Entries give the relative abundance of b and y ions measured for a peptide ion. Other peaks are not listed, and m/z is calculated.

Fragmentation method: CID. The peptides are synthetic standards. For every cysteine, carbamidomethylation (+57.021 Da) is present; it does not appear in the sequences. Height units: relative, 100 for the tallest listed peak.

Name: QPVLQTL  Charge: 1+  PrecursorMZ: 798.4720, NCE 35
  325.19[29] b3
  361.21[13] y3
  438.27[48] b4
  474.29[23] y4
  566.33[68] b5
  573.36[3] y5
  667.38[100] b6
  670.41[3] y6

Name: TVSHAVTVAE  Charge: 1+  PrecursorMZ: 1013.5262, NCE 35
  425.21[2] b4
  496.25[14] b5
  595.32[33] b6
  696.37[23] b7
  726.38[5] y7
  795.44[100] b8
  813.41[9] y8
  866.47[81] b9

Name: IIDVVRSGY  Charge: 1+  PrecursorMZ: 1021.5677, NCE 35
  342.20[5] b3
  441.27[4] b4
  482.24[3] y4
  540.34[3] b5
  581.30[3] y5
  680.37[100] y6
  696.44[14] b6
  783.47[4] b7
  795.40[6] y7
  840.49[11] b8
  908.48[1] y8

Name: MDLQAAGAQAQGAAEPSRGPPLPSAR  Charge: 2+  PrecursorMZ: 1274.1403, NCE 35
  430.24[1] y4
  737.43[4] y7
  794.45[6] y8
  795.92[2] y16 2+
  831.44[1] y17 2+
  959.50[2] y20 2+
  1030.54[2] y22 2+
  1085.50[1] b11
  1094.56[1] y23 2+
  1134.64[13] y11
  1142.53[8] b12
  1151.57[100] b24 2+
  1753.83[2] b18
  1810.85[1] b19

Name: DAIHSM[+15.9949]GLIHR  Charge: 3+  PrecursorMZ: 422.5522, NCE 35
  156.59[4] y2 2+
  175.12[32] y1
  187.07[22] b2
  213.13[12] y3 2+
  262.63[1] b5 2+
  269.68[4] y4 2+
  298.19[5] y5 2+
  300.16[8] b3
  312.18[50] y2
  336.14[3] b6 2+
  364.66[11] b7 2+
  371.71[5] y6 2+
  415.22[21] y7 2+
  425.26[12] y3
  437.21[8] b4
  477.74[5] b9 2+
  483.75[100] y8 2+
  524.25[8] b5
  538.35[7] y4
  540.29[98] y9 2+
  546.27[16] b10 2+
  575.81[7] y10 2+
  595.37[15] y5
  671.28[5] b6
  728.30[25] b7
  742.40[2] y6
  829.43[7] y7
  841.39[10] b8
  954.47[2] b9

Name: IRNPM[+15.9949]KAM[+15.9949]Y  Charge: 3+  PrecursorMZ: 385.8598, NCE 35
  135.60[35] b2 2+
  182.08[48] y1
  241.15[3] b4 2+
  264.63[26] y4 2+
  270.19[39] b2
  314.67[16] b5 2+
  329.12[10] y2
  400.15[3] y3
  414.23[6] b7 2+
  443.69[6] y7 2+
  487.75[100] b8 2+
  521.74[74] y8 2+
  528.25[32] y4
  628.32[6] b5
  675.28[6] y5

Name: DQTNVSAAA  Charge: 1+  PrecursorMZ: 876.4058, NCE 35
  459.18[2] b4
  532.27[2] y6
  558.25[31] b5
  633.32[3] y7
  645.28[9] b6
  716.32[42] b7
  787.36[100] b8

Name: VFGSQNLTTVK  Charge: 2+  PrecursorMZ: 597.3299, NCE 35
  246.18[2] y2
  247.14[15] b2
  304.17[3] b3
  347.23[7] y3
  391.20[2] b4
  402.23[1] y7 2+
  448.28[15] y4
  519.26[3] b5
  547.80[37] y10 2+
  561.36[4] y5
  633.30[1] b6
  675.40[11] y6
  746.38[4] b7
  803.46[11] y7
  847.43[3] b8
  890.49[9] y8
  947.52[100] y9
  948.48[24] b9
  1047.55[4] b10
  1094.58[2] y10

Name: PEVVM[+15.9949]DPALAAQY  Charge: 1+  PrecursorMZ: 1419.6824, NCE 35
  425.24[2] b4
  452.21[1] y4
  565.30[2] y5
  572.27[12] b5
  687.30[54] b6
  733.39[75] y7
  848.41[9] y8
  855.39[24] b8
  968.48[63] b9
  995.45[9] y9
  1039.51[90] b10
  1094.52[7] y10
  1110.55[68] b11
  1193.59[5] y11
  1238.61[100] b12

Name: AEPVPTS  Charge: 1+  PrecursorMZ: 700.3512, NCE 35
  207.10[1] y2
  298.14[4] b3
  304.15[91] y3
  397.21[29] b4
  494.26[2] b5
  500.27[100] y5
  595.31[10] b6